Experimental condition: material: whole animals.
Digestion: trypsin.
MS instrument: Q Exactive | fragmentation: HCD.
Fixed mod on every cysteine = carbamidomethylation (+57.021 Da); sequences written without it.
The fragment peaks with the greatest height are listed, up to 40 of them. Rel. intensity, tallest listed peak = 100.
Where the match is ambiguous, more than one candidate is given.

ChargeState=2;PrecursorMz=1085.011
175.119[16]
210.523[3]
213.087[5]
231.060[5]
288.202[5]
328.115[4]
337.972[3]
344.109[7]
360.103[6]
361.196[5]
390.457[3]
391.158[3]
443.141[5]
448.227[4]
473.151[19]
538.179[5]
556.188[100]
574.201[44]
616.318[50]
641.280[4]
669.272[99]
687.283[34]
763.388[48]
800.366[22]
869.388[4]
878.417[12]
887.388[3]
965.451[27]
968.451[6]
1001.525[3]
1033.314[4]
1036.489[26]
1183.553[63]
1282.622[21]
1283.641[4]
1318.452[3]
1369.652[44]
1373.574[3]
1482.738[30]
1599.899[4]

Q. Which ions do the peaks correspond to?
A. y(1) +R at 175.119; y(2) +W at 361.196; y(3) +S at 448.227; y(5) +PA at 616.318; y(6) +F at 763.388; y(7) +D at 878.417; y(8) +S at 965.451; y(9) +A at 1036.489; y(10) +F at 1183.553; y(11) +V at 1282.622; y(12) +S at 1369.652; y(13) +L at 1482.738; b(3) +(+42.01)-ADD at 344.109; b(4) +E at 473.151; b(5) +T at 574.201; b(6) +I at 687.283; b(7) +L at 800.366; b(5)-H2O at 556.188; b(6)-H2O at 669.272; b(8)-H2O at 869.388; b(9)-H2O at 968.451; internal-DD at 231.060; internal-DDE at 360.103

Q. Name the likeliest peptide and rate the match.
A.
* (+42.01)-ADDETILSVFASDFPASWR, 0.99

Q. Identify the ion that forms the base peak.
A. m/z 556.188 represents b(5)-H2O, namely the first 5 residues (ADDET), charge 1+ after loss of water.

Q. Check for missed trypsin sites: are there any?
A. None present.

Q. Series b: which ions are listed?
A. b3, b4, b5, b6 and b7.